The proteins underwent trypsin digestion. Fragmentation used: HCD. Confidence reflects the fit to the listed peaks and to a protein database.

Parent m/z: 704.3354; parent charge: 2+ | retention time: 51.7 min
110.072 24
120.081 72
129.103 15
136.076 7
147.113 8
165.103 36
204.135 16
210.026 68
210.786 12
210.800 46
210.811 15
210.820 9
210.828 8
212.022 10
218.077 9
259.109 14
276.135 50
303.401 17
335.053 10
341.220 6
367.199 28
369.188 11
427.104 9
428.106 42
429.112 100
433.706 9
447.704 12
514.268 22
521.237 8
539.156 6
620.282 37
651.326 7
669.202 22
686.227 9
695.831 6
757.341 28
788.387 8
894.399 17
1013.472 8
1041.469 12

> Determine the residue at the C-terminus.
K, lysine.

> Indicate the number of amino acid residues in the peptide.
The peptide is 12 residues long.

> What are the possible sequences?
GSFRGDHHFYGK, probability 99%

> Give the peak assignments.
H immonium 110.07, F immonium 120.08, y1-H2O 129.10, Y immonium 136.08, y1 147.11, y2 204.14, y3 367.20, b8²⁺ 447.70, y4 514.27, b9²⁺ 521.24, b6 620.28, y5 651.33, b7 757.34, y6 788.39, b8 894.40, a9 1013.47, b9 1041.47

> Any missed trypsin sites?
Missed after R4; count 1.

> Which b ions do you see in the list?
b6, b7, b8 and b9.

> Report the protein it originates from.
Probable methylmalonate-semialdehyde/malonate-semialdehyde dehydrogenase [acylating], mitochondrial (CG17896, Q7KW39), residues 475 to 486 (other genes whose proteins hold it: 2).